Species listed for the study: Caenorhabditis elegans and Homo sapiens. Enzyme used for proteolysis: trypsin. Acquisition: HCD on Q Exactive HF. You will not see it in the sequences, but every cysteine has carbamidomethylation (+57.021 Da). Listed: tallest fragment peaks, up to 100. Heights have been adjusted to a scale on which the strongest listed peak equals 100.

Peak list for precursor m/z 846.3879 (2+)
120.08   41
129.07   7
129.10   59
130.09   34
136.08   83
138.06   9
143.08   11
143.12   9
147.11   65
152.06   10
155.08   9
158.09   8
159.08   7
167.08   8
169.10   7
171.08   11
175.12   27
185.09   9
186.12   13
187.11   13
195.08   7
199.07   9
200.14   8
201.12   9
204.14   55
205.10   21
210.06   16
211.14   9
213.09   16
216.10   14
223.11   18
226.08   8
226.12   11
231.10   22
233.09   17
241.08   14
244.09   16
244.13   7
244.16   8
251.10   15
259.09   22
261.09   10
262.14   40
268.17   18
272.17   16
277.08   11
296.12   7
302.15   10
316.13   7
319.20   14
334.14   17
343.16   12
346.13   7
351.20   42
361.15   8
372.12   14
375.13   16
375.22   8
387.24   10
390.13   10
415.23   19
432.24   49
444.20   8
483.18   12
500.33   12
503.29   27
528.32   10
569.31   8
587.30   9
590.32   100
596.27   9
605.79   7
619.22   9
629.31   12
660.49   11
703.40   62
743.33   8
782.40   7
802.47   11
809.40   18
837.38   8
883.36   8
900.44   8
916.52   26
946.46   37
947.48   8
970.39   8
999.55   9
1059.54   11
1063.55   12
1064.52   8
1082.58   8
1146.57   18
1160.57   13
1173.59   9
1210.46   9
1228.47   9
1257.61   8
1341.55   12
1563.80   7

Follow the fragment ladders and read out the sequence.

Charge 2+ and m/z 846.3879 put the neutral mass of the precursor at 1690.761 Da.

y-ion series, C-terminus onward, starting at 19.018 (water plus a proton):
y1 147.11: +128.09 = K
y2 204.14: +57.03 = G
y3 351.20: +147.06 = F
y 809.40: +458.20 = an unassigned stretch
y 946.46: +137.06 = H
y 1059.54: +113.08 = L/I
y 1173.59: +114.05 = N
Last y -> MH+ (whole peptide): 518.18 = an unassigned stretch

b ladder as read from the N-terminus, with a proton (1.007) as the base:
b2 259.09: +258.08 = perhaps E + E
b3 390.13: +131.04 = M
b 883.36: +493.23 = an unassigned stretch
b 970.39: +87.03 = S
b 1228.47: +258.08 = perhaps E + E
b 1341.55: +113.08 = L/I
MH+ - H2O - last b ion: 332.21 = an unassigned stretch

b 390.13 plus y 1173.59 differs from the neutral mass plus two protons by 129.06 = E

Putting the steps together: (258.08 Da)MENLHS(258.08 Da)LFGK. This is not a full sequence. Each L may be isoleucine.

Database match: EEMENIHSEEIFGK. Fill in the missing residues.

EE accounts for the 258.08 gap (calc. 258.085).
EE accounts for the 258.08 gap (calc. 258.085).
Whole peptide: calculated 1690.751 Da, measured 1690.761.

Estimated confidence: near certain
Peak labels: 120.08 immonium F, 129.10 y1-H2O, 130.09 y1-NH3, 147.11 y1, 186.12 y2-H2O, 187.11 y2-NH3, 204.14 y2, 231.10 a2, 241.08 b2-H2O, 259.09 b2, 346.13 SEE internal, 351.20 y3, 372.12 b3-H2O, 375.13 MEN internal, 390.13 b3, 483.18 HSEE internal, 587.30 y10++, 809.40 y7, 837.38 prec-H2O++, 883.36 b7, 946.46 y8, 970.39 b8, 1059.54 y9, 1173.59 y10, 1210.46 b10-H2O, 1228.47 b10, 1341.55 b11